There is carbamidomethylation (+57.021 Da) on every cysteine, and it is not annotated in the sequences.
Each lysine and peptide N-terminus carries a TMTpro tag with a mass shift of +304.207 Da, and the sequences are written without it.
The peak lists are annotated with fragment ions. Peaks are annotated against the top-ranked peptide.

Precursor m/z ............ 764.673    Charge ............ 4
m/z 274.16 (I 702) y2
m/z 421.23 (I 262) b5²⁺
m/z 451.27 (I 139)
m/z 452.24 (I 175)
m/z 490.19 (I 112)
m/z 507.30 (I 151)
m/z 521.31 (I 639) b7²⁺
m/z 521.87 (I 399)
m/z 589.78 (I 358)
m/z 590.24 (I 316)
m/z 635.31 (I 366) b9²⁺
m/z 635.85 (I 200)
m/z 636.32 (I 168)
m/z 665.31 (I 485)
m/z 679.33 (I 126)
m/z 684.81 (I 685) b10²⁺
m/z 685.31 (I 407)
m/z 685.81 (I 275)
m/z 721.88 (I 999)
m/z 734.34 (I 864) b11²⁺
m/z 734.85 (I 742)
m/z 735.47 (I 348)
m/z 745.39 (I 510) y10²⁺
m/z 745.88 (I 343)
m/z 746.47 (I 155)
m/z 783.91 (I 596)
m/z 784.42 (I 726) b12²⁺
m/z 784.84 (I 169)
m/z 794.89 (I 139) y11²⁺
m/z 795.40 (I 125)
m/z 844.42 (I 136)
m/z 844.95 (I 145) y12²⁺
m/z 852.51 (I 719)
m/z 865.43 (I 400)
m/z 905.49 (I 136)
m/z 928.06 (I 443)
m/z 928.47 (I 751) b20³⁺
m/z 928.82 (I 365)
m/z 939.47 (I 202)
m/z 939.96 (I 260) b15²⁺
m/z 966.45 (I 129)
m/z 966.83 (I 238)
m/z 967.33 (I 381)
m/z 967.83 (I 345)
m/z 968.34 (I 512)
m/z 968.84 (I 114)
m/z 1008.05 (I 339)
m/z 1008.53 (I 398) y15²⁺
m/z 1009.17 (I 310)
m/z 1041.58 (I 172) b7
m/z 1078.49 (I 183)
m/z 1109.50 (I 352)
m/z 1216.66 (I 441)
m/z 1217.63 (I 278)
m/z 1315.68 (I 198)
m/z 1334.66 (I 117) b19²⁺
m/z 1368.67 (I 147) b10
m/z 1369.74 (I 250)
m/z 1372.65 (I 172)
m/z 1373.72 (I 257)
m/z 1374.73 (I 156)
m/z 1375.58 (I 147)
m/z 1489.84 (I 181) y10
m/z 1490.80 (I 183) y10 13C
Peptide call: RPEGPAEPMVVVPVDVEKEDVR [90%]
Theoretical neutral mass: 3054.6669 Da
Explained intensity: 34%
Bonds covered: 9 of 21
Source protein: Protein-tyrosine kinase 2-beta (PTK2B, Q14289)
Neutral mass: 3054.663 Da

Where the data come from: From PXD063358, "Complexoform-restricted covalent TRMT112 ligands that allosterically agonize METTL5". The material is from Homo sapiens. Recorded for this sample: strain: Ramos; material: cells; extract: streptavidin enrichment of probe-labelled proteins (protein-directed ABPP); method: TMT multiplex, MS3, Orbitrap; multiplexed conditions: DMSO or competitors FWG-1A, FWG-1B, FWG-2A, FWG-2B (50 µM, 3 h) followed by alkyne probes FWG-3A, FWG-3B, FWG-4A, FWG-4B (10 µM, 1 h); fraction: 06. Protein digestion was performed with trypsin. The fragments were produced by CID. Expect fragment mass errors of up to 0.5 m/z.